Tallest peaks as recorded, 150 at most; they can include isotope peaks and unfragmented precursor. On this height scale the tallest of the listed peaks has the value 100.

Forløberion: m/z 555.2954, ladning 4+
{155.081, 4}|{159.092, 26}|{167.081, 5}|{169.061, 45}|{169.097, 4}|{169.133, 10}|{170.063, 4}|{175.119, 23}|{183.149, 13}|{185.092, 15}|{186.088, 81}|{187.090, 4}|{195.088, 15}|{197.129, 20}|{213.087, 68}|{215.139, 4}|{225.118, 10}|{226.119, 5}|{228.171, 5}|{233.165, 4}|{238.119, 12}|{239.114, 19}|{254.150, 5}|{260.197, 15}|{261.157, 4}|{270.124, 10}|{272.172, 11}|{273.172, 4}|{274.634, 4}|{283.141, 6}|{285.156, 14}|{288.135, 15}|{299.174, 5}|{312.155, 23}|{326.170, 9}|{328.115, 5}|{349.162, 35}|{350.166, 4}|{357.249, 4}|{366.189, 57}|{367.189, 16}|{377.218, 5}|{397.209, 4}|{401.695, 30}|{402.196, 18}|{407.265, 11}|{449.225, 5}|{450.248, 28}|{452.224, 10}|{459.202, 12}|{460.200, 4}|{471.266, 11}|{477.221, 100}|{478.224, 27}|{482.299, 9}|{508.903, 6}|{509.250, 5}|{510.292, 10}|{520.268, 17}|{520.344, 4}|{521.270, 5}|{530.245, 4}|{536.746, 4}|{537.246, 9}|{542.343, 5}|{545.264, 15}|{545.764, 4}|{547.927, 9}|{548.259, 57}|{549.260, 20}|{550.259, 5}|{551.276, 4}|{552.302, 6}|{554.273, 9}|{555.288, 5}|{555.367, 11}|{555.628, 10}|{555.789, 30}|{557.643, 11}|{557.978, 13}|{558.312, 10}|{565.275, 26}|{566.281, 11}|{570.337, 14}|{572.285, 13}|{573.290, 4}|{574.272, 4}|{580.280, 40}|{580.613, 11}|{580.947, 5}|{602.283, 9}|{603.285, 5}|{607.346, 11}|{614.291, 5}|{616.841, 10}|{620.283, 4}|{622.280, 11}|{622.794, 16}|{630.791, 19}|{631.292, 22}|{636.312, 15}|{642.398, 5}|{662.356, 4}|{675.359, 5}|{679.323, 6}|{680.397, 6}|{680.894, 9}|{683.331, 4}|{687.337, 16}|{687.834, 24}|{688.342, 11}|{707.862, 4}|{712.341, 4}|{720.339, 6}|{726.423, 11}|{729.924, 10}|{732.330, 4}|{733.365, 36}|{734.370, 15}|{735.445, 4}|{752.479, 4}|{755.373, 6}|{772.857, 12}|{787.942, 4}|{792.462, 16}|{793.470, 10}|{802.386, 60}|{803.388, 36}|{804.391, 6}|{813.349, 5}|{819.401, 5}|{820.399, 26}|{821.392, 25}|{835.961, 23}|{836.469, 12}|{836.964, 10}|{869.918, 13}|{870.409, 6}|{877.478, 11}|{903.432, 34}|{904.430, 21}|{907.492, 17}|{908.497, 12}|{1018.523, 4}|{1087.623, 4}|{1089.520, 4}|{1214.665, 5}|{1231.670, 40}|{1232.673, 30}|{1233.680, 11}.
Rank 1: HGPGQAPDVKPVQN[Deamidated]GSQLFIK
Conf.: 0.99
Intensity explained: 29%
Backbone bonds with an ion: 11 of 20
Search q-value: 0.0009
Protein: Lysine-specific demethylase PHF2 (PHF2, O75151)
Position in protein: 71-91
Protein's organism: Homo sapiens
Precursor neutral mass: 2217.152 Da
Explained peaks:
| m/z | ion |
|---|---|
| 195.088 | b2 |
| 239.114 | b5^2 |
| 260.197 | y2 |
| 274.634 | b6^2 |
| 283.141 | PGQ internal |
| 312.155 | PDV internal |
| 349.162 | b4 |
| 350.166 | b4 13C |
| 407.265 | y3 |
| 449.225 | a5 |
| 477.221 | b5 |
| 478.224 | b5 13C |
| 530.245 | b6-H2O |
| 548.259 | b6 |
| 549.260 | b6 13C |
| 550.259 | b6 13C2 |
| 557.643 | y15^3 |
| 557.978 | y15^3 13C |
| 558.312 | y15^3 13C2 |
| 729.924 | y13^2 |
| 733.365 | b15-H2O^2 |
| 735.445 | y6 |
| 792.462 | y7 |
| 793.470 | y7 13C |
| 835.961 | y15^2 |
| 836.469 | y15^2 13C |
| 836.964 | y15^2 13C2 |
| 907.492 | y8 |
| 908.497 | y8 13C |
| 1018.523 | y9-NH3 |
| 1231.670 | y11 |
| 1232.673 | y11 13C |
| 1233.680 | y11 13C2 |

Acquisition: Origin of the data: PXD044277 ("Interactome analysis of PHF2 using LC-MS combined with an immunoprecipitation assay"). The sample comes from Homo sapiens. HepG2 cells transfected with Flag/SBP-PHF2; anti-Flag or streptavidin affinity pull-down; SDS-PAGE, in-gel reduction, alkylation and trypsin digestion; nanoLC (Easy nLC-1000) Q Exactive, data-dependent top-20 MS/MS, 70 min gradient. Peptides were produced with trypsin as the protease. Instrument = Q Exactive; fragmentation = HCD.